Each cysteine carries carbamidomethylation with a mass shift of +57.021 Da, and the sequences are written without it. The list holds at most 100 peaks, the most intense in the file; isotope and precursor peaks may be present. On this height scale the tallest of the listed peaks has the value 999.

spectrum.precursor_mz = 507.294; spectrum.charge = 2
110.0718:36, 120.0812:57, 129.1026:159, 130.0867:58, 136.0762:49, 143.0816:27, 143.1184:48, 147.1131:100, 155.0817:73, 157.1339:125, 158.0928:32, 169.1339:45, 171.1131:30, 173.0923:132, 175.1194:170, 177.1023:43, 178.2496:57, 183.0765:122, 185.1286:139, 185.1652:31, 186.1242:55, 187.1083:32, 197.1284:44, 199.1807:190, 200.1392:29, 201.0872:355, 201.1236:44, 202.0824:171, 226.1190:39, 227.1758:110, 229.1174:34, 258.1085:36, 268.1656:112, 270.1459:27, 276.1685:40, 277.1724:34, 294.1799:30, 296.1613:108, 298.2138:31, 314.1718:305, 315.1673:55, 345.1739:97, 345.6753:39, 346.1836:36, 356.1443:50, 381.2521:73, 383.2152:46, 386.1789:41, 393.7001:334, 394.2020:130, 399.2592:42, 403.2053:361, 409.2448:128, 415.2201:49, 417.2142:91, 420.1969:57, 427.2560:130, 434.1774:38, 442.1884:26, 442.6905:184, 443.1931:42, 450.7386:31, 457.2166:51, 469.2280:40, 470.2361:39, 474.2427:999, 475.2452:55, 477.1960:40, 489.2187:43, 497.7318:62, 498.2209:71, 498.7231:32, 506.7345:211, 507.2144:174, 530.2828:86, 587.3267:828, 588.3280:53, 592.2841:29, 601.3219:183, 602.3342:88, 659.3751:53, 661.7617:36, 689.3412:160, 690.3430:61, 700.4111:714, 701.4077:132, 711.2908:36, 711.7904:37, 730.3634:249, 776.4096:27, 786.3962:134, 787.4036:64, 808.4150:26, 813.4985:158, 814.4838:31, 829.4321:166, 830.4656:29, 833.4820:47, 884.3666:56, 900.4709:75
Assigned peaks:
y1 +R 175.1194
y3 +GN 346.1836
y4 +G 403.2053
y5 +A 474.2427
y6 +I 587.3267
y7 +L 700.4111
y8 +I 813.4985
b2 +EA 201.0872
b3 +I 314.1718
b4 +L 427.2560
y1-NH3 158.0928
y4-NH3 386.1789
y5-NH3 457.2166
b2-H2O 183.0765
b3-H2O 296.1613
b4-H2O 409.2448
a2 173.0923
a4 399.2592
int IL-CO 199.1807
int IL 227.1758
int AIL 298.2138
y5 iso1 475.2452
y6 iso1 588.3280
Best candidate: EAILIAGGNR (high, 90%)
PTMs: none | Calculated monoisotopic mass: 1012.5665 Da | Bond coverage: 7 of 9 | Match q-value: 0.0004 | Order taken from the database: E1-A2, G8-N9
Further peaks fit a co-eluting peptide: LAVEAFAHR, 2+, precursor 507.28. Ions: b2 185.1286, y3 383.2152, y4 530.2828, y5 601.3219, y6 730.3634, y7 829.4321, y8 900.4709

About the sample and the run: Source organism: Moorella thermoacetica ATCC 39073. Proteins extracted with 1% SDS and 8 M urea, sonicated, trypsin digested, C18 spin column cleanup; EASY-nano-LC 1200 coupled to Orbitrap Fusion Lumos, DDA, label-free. Conditions of this sample: strain: ATCC 39073. Digestion: trypsin. Spectra were acquired by HCD fragmentation; the instrument was Orbitrap Fusion Lumos.